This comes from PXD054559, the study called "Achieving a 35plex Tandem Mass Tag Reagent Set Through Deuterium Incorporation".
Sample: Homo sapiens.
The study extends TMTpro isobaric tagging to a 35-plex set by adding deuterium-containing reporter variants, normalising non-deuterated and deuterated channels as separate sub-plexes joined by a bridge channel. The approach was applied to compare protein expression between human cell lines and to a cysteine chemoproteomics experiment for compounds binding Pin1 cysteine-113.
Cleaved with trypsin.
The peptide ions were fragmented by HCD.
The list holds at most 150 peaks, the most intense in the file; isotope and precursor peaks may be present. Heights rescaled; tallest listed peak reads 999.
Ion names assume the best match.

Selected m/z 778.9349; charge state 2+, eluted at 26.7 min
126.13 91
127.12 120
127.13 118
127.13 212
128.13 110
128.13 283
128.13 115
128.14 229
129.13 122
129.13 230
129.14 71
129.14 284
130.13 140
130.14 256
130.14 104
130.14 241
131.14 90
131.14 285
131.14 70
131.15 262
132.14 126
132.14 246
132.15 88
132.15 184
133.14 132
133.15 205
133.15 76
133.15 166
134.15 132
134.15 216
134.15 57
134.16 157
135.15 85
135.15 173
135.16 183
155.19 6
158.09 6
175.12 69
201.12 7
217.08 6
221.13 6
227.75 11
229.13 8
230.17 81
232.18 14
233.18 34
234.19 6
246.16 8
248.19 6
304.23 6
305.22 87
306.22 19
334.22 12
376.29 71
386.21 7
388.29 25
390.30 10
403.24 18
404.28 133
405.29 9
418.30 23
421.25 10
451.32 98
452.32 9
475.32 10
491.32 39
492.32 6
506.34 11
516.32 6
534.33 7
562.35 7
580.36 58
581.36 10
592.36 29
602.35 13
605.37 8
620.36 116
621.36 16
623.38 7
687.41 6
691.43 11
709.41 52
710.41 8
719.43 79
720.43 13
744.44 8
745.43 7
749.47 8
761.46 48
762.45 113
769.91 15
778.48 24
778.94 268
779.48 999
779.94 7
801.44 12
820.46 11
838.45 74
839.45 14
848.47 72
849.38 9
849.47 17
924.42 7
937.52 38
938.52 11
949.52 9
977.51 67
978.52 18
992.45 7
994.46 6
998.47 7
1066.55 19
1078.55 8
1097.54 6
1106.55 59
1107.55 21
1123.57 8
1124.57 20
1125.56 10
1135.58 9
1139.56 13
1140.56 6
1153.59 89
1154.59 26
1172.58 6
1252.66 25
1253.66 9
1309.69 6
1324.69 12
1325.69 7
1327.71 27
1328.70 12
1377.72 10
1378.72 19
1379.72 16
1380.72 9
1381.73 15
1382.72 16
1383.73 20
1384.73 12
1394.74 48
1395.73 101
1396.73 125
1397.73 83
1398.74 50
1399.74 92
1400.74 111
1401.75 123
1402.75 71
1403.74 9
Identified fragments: 451.32 [y1 +K[+304.2071]]; 580.36 [y2 +E]; 709.41 [y3 +E]; 838.45 [y4 +E]; 937.52 [y5 +V]; 1066.55 [y6 +E]; 1153.59 [y7 +S]; 404.28 [b1 +[+304.2071]-V]; 491.32 [b2 +S]; 620.36 [b3 +E]; 719.43 [b4 +V]; 848.47 [b5 +E]; 977.51 [b6 +E]; 1106.55 [b7 +E]; 562.35 [y2-18]; 1135.58 [y7-18]; 602.35 [b3-18]; 376.29 [a1]; 592.36 [a3]; 691.43 [a4]; 949.52 [a6]; 1078.55 [a7]; 778.94 [p^2]; 305.22 [intact tag]; 126.13 [reporter ion]; 127.12 [reporter ion]; 127.13 [reporter ion]; 127.13 [reporter ion]; 128.13 [reporter ion]; 128.13 [reporter ion]; 128.13 [reporter ion]; 128.14 [reporter ion]; 129.13 [reporter ion]; 129.13 [reporter ion]; 129.14 [reporter ion]; 129.14 [reporter ion]; 130.13 [reporter ion]; 130.14 [reporter ion]; 130.14 [reporter ion]; 130.14 [reporter ion]; 131.14 [reporter ion]; 131.14 [reporter ion]; 131.14 [reporter ion]; 131.15 [reporter ion]; 132.14 [reporter ion]; 132.14 [reporter ion]; 132.15 [reporter ion]; 132.15 [reporter ion]; 133.14 [reporter ion]; 133.15 [reporter ion]; 133.15 [reporter ion]; 133.15 [reporter ion]; 134.15 [reporter ion]; 134.15 [reporter ion]; 134.15 [reporter ion]; 134.16 [reporter ion]; 135.15 [reporter ion]; 135.15 [reporter ion]; 135.16 [reporter ion]; 306.22 [intact tag 13C]; 405.29 [b1 13C]; 452.32 [y1 13C]; 492.32 [b2 13C]; 581.36 [y2 13C]; 621.36 [b3 13C]; 710.41 [y3 13C]; 720.43 [b4 13C]; 839.45 [y4 13C]; 849.47 [b5 13C]; 938.52 [y5 13C]; 978.52 [b6 13C]; 1107.55 [b7 13C]; 1154.59 [y7 13C]
Assignment: [+304.2071]-VSEVEEEK[+304.2071], 99%
Mods: a TMTpro tag on the N-terminus and a TMTpro tag on K8 | Chemical formula: C55[13C]14H115N11[15N]4O24 | Share of listed intensity explained: 72% | Bonds covered: 7 of 7 | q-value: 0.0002 | Protein match: U4/U6.U5 tri-snRNP-associated protein 1 (SART1, O43290) | Protein positions: 447-454 | Neutral mass: 1555.855 Da